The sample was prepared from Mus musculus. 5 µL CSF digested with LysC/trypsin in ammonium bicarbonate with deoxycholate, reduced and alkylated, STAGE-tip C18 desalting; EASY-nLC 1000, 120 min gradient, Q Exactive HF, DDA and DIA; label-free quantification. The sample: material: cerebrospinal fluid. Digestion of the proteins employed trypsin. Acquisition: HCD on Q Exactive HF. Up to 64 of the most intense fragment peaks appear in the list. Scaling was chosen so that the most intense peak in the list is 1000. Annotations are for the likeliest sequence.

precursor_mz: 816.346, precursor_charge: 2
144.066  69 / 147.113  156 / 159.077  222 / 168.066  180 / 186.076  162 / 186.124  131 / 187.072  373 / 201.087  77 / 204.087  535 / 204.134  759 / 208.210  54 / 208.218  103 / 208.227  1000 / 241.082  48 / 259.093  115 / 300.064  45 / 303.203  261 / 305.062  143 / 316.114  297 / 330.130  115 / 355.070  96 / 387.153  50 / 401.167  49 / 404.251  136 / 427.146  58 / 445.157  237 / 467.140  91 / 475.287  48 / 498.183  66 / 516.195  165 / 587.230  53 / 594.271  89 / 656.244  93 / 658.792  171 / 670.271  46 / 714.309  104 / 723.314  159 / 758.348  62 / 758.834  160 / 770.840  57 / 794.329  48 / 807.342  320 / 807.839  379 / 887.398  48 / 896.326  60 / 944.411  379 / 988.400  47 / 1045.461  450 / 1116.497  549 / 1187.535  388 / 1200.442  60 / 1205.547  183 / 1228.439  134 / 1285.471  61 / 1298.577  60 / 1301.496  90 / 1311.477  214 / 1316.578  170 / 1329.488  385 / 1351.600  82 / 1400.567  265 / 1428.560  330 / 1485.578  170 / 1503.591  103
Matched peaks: 147.113 -> y1 +K, 204.134 -> y2 +G, 303.203 -> y3 +V, 404.251 -> y4 +T, 475.287 -> y5 +A, 887.398 -> y8 +E[Cation:Na]C[Carbamidomethyl]T, 944.411 -> y9 +G, 1045.461 -> y10 +T, 1116.497 -> y11 +A, 1187.535 -> y12 +A, 594.271 -> y12^2+, 1316.578 -> y13 +E, 658.792 -> y13^2+, 723.314 -> y14^2+ +E, 758.834 -> y15^2+ +A, 187.072 -> b2 +DA, 316.114 -> b3 +E, 445.157 -> b4 +E, 516.195 -> b5 +A, 587.230 -> b6 +A, 896.326 -> b9 +TGE[Cation:Na], 1228.439 -> b12 +C[Carbamidomethyl]TA, 1329.488 -> b13 +T, 1428.560 -> b14 +V, 1485.578 -> b15 +G, 186.124 -> y2-H2O, 1298.577 -> y13-H2O, 714.309 -> y14-H2O^2+, 427.146 -> b4-H2O, 498.183 -> b5-H2O, 670.271 -> b7-H2O, 1311.477 -> b13-H2O, 159.077 -> a2, 1200.442 -> a12, 1301.496 -> a13, 1400.567 -> a14, 807.342 -> p-H2O^2+, 807.839 -> p-NH3^2+, 201.087 -> internal AE, 241.082 -> internal EE-H2O, 259.093 -> internal EE, 330.130 -> internal AEE, 401.167 -> internal AEEA
ID: DAEEAATGEC[Carbamidomethyl]TATVGK + a sodium ion in place of a proton (+21.982 Da) (site open)
Estimated probability: 90%
Source protein: Kininogen-1 (Kng1, O08677)
Organism: Mus musculus